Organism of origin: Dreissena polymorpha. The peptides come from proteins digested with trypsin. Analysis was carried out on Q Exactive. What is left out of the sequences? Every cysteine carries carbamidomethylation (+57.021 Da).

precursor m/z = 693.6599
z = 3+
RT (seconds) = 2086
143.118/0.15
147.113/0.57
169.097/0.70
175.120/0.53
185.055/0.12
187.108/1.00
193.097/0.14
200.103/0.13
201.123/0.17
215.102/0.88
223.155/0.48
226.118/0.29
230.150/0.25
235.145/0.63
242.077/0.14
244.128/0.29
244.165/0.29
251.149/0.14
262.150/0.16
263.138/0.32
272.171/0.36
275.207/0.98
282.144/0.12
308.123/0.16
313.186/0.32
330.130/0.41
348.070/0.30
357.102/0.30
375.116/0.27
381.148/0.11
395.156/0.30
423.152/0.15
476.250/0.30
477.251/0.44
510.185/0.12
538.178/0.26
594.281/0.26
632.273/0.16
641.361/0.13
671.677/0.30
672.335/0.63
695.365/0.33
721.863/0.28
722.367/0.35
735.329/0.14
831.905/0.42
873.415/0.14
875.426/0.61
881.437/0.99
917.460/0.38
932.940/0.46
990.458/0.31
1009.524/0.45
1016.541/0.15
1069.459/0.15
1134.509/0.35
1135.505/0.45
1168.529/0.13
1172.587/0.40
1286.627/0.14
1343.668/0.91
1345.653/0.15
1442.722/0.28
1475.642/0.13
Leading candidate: VDDSGYVGNYKGEGTFDKK
Confidence: secure
Other contenders: none close
Modified residues: none
Chemical formula: C91H135N23O33
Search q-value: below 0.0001
Ion assignments:
147.113	y1
187.108	a2
215.102	b2
235.145	int(YV-CO)
244.128	int(DK)
263.138	int(YV)
275.207	y2
308.123	int(SGY)
330.130	b3
375.116	int(DDSG)
423.152	int(DSGY)
672.335	y12^2
695.365	y6
721.863	y13^2
722.367	y13^2 iso1
831.905	y15^2
875.426	y16^2
881.437	y8
932.940	y17^2
990.458	y18^2
1009.524	y9
1172.587	y10
1286.627	y11
1343.668	y12
1442.722	y13